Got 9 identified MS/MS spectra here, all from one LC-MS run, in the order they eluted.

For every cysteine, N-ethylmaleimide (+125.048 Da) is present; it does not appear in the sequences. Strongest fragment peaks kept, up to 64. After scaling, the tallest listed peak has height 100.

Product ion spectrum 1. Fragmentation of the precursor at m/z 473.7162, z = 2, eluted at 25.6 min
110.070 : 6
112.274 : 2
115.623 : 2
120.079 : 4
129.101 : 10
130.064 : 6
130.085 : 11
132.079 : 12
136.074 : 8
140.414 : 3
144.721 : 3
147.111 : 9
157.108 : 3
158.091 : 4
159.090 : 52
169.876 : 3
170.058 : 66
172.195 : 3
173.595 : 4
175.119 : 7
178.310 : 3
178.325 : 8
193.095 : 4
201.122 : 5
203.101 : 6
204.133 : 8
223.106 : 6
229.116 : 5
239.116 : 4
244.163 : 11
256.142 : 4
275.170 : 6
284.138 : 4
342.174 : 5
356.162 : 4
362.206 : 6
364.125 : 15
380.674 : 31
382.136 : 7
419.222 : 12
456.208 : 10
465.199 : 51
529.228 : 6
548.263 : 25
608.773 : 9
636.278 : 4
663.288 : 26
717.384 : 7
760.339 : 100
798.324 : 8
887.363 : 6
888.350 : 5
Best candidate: WPDEGSAGK, very high, 99%
Explained intensity: 55% | Cleavages seen: 7 of 8
Peak annotations: 147.111 [y1 +K], 204.133 [y2 +G], 275.170 [y3 +A], 419.222 [y5 +GS], 548.263 [y6 +E], 663.288 [y7 +D], 760.339 [y8 +P], 380.674 [y8(2+)], 284.138 [b2 +WP], 129.101 [y1-18], 130.085 [y1-17], 256.142 [a2], 465.199 [p-17(2+)], 159.090 [imm. W]

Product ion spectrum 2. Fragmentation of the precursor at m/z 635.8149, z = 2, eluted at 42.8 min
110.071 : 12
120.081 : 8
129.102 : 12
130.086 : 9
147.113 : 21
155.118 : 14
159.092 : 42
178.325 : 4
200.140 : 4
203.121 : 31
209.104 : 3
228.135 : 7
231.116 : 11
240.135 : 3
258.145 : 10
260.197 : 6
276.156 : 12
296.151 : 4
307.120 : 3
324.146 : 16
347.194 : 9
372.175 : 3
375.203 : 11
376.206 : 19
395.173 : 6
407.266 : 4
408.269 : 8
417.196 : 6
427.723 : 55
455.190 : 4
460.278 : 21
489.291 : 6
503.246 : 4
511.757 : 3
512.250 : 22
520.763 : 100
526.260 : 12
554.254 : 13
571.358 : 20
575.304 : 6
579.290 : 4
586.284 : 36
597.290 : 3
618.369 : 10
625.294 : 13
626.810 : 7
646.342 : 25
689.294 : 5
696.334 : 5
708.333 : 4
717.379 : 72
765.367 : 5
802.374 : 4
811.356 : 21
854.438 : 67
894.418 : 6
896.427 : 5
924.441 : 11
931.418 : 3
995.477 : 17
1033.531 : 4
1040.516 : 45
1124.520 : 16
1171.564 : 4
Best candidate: VMWHAADLAEK, very high, 99%
Explained intensity: 80% | Cleavages seen: 10 of 10
Peak annotations: 147.113 [y1 +K], 276.156 [y2 +E], 347.194 [y3 +A], 460.278 [y4 +L], 575.304 [y5 +D], 646.342 [y6 +A], 717.379 [y7 +A], 854.438 [y8 +H], 427.723 [y8(2+)], 1040.516 [y9 +W], 520.763 [y9(2+)], 1171.564 [y10 +M], 586.284 [y10(2+)], 231.116 [b2 +VM], 417.196 [b3 +W], 554.254 [b4 +H], 625.294 [b5 +A], 696.334 [b6 +A], 811.356 [b7 +D], 924.441 [b8 +L], 995.477 [b9 +A], 1124.520 [b10 +E], 129.102 [y1-18], 130.086 [y1-17], 258.145 [y2-18], 511.757 [y9-18(2+)], 512.250 [y9-17(2+)], 203.121 [a2], 526.260 [a4], 626.810 [p-18(2+)], 209.104 [HA internal], 296.151 [WH-28 internal], 324.146 [WH internal], 110.071 [imm. H], 159.092 [imm. W]

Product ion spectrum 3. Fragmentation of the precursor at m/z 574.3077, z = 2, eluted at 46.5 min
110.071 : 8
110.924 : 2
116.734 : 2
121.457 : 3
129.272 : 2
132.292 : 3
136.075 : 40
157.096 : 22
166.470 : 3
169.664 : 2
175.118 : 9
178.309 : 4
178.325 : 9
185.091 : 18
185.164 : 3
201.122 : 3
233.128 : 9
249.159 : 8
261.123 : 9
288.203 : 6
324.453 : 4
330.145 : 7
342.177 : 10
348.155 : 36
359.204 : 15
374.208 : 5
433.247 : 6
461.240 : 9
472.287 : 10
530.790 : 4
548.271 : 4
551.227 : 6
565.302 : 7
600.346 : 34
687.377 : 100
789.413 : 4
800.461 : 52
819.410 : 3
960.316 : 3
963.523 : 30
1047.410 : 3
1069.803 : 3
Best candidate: SPYLSGALPSR, very high, 99%
Explained intensity: 85% | Cleavages seen: 8 of 10
Peak annotations: 175.118 [y1 +R], 359.204 [y3 +PS], 472.287 [y4 +L], 600.346 [y6 +GA], 687.377 [y7 +S], 800.461 [y8 +L], 963.523 [y9 +Y], 530.790 [y10(2+) +P], 185.091 [b2 +SP], 348.155 [b3 +Y], 461.240 [b4 +L], 548.271 [b5 +S], 789.413 [b8 +GAL], 342.177 [y3-17], 330.145 [b3-18], 157.096 [a2], 433.247 [a4], 565.302 [p-18(2+)], 201.122 [LS internal], 233.128 [PY-28 internal], 261.123 [PY internal], 374.208 [PYL internal], 136.075 [imm. Y]

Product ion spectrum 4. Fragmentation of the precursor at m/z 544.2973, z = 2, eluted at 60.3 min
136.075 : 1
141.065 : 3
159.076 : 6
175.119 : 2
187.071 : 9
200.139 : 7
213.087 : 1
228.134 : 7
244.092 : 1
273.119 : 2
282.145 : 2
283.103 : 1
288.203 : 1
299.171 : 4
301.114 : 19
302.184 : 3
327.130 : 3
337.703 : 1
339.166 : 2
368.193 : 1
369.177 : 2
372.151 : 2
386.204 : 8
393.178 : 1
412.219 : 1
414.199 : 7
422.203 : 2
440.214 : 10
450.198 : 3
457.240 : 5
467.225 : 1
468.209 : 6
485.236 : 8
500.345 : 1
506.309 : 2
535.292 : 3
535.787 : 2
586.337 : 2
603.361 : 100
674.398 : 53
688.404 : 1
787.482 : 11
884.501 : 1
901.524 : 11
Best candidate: GENLAPAFLR, very high, 99%
Explained intensity: 89% | Cleavages seen: 7 of 9
Peak annotations: 175.119 [y1 +R], 288.203 [y2 +L], 506.309 [y4 +AF], 603.361 [y5 +P], 302.184 [y5(2+)], 674.398 [y6 +A], 337.703 [y6(2+)], 787.482 [y7 +L], 901.524 [y8 +N], 187.071 [b2 +GE], 301.114 [b3 +N], 414.199 [b4 +L], 485.236 [b5 +A], 586.337 [y5-17], 884.501 [y8-17], 283.103 [b3-18], 467.225 [b5-18], 468.209 [b5-17], 159.076 [a2], 273.119 [a3], 386.204 [a4], 457.240 [a5], 535.292 [p-18(2+)], 535.787 [p-17(2+)], 200.139 [NL-28 internal], 228.134 [NL internal], 244.092 [EN internal], 299.171 [NLA internal]

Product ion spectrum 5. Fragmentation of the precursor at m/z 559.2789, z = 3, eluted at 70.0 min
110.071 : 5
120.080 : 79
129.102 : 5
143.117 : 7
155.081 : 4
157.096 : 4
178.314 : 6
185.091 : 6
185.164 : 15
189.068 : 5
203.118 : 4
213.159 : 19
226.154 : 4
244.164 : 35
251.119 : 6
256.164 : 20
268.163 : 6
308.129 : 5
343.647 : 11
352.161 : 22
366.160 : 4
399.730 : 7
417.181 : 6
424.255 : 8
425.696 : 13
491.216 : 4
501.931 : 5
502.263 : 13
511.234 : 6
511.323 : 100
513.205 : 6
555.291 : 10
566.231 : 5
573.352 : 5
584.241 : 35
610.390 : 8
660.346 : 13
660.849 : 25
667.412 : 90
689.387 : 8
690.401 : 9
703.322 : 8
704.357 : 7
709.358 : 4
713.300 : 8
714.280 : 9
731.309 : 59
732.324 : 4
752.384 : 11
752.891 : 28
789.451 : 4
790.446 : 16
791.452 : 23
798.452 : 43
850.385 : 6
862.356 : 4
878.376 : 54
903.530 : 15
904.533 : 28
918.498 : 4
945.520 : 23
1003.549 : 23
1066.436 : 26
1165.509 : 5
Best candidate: SSHSNAFFMGVPGLPK, very high, 99%
Explained intensity: 62% | Cleavages seen: 8 of 15
Peak annotations: 244.164 [y2 +PK], 511.323 [y5 +PGL], 256.164 [y5(2+)], 610.390 [y6 +V], 667.412 [y7 +G], 798.452 [y8 +M], 399.730 [y8(2+)], 945.520 [y9 +F], 513.205 [b5], 584.241 [b6 +A], 731.309 [b7 +F], 366.160 [b7(2+)], 878.376 [b8 +F], 1066.436 [b10 +MG], 1165.509 [b11 +V], 129.102 [y1-18], 226.154 [y2-18], 566.231 [b6-18], 713.300 [b7-18], 714.280 [b7-17], 850.385 [a8], 155.081 [PG internal], 157.096 [GV internal], 189.068 [MG internal], 268.163 [PGL internal], 110.071 [imm. H], 120.080 [imm. F]

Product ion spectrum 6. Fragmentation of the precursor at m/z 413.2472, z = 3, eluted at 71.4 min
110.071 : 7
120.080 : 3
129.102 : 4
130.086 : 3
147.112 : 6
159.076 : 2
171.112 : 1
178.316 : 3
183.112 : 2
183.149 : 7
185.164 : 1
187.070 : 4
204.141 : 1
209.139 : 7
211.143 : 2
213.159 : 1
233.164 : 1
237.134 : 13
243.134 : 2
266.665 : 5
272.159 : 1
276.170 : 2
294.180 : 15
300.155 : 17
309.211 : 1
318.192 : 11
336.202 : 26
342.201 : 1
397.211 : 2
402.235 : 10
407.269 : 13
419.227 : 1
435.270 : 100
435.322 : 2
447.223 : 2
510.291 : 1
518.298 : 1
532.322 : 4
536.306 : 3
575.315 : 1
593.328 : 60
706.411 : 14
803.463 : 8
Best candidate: HVVVPIGELFK, very high, 99%
Explained intensity: 92% | Cleavages seen: 8 of 10
Peak annotations: 147.112 [y1 +K], 294.180 [y2 +F], 536.306 [y4 +EL], 593.328 [y5 +G], 706.411 [y6 +I], 803.463 [y7 +P], 402.235 [y7(2+)], 237.134 [b2 +HV], 336.202 [b3 +V], 435.270 [b4 +V], 532.322 [b5 +P], 266.665 [b5(2+)], 129.102 [y1-18], 130.086 [y1-17], 276.170 [y2-18], 518.298 [y4-18], 575.315 [y5-18], 318.192 [b3-18], 209.139 [a2], 159.076 [GE-28 internal], 171.112 [IG internal], 183.149 [PI-28 internal], 187.070 [GE internal], 211.143 [PI internal], 243.134 [EL internal], 300.155 [IGE internal], 447.223 [GELF internal], 510.291 [PIGEL internal], 110.071 [imm. H], 120.080 [imm. F]

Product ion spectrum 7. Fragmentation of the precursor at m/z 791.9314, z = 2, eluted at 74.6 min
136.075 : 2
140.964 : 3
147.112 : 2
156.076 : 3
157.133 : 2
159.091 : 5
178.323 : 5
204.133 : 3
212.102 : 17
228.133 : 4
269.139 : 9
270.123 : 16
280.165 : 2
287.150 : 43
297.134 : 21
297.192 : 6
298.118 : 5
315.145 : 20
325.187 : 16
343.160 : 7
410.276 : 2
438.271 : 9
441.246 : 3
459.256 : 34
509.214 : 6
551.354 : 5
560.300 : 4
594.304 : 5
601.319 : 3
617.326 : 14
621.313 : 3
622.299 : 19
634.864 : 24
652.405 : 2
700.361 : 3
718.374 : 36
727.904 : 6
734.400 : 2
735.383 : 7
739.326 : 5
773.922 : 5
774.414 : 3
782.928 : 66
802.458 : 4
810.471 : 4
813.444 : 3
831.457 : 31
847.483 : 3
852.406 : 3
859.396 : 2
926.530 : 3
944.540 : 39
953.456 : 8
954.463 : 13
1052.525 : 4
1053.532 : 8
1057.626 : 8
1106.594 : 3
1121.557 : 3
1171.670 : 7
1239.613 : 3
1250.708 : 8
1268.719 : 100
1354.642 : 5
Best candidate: QWPNILITGTPGTGK, very high, 99%
Explained intensity: 81% | Cleavages seen: 12 of 14
Peak annotations: 147.112 [y1 +K], 204.133 [y2 +G], 459.256 [y5 +PGT], 560.300 [y6 +T], 617.326 [y7 +G], 718.374 [y8 +T], 831.457 [y9 +I], 944.540 [y10 +L], 1057.626 [y11 +I], 1171.670 [y12 +N], 1268.719 [y13 +P], 634.864 [y13(2+)], 727.904 [y14(2+) +W], 315.145 [b2 +QW], 441.246 [y5-18], 700.361 [y8-18], 813.444 [y9-18], 926.530 [y10-18], 1250.708 [y13-18], 297.134 [b2-18], 298.118 [b2-17], 509.214 [b4-17], 621.313 [b5-18], 622.299 [b5-17], 734.400 [b6-18], 735.383 [b6-17], 847.483 [b7-18], 1106.594 [b10-18], 287.150 [a2], 782.928 [p-18(2+)], 212.102 [PN internal], 228.133 [NI internal], 325.187 [PNI internal], 438.271 [PNIL internal], 551.354 [PNILI internal], 652.405 [PNILIT internal], 159.091 [imm. W]

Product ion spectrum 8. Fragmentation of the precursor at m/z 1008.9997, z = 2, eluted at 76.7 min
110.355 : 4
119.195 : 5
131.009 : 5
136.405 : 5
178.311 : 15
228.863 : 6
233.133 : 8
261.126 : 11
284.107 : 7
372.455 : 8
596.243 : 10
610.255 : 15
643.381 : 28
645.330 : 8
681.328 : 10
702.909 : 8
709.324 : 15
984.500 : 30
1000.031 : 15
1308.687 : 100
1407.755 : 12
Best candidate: M[Oxidation]LSDFVPLNPEDPNALTK, high, 90%
Explained intensity: 73% | Cleavages seen: 5 of 17
Peak annotations: 643.381 [y6], 984.500 [y9 +PED], 1308.687 [y12 +PLN], 1407.755 [y13 +V], 261.126 [b2 +M[Oxidation]L], 610.255 [b5 +SDF], 709.324 [b6 +V], 645.330 [b6-64], 233.133 [a2], 681.328 [a6]

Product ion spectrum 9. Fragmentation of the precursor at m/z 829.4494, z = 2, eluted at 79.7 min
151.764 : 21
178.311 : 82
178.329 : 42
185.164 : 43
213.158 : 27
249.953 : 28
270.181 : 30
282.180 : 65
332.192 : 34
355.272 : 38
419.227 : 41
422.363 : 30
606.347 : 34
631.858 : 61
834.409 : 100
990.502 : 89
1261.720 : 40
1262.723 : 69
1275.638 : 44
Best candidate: VLGLGDLGVGGMGISQGK, high, 90%
Explained intensity: 44% | Cleavages seen: 7 of 17
Peak annotations: 332.192 [y3 +QGK], 419.227 [y4 +S], 834.409 [y9], 990.502 [y11 +GV], 1275.638 [y14 +GDL], 213.158 [b2 +VL], 270.181 [b3 +G], 185.164 [a2]

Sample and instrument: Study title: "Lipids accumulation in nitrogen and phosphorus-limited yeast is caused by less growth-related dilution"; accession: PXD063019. Species listed for the study: Yarrowia lipolytica and Rhodotorula toruloides. Sample details: strain: IFO0880; material: cells; method: label-free data-dependent acquisition, Orbitrap Fusion Lumos. Proteins were digested with trypsin. Which fragmentation method? HCD.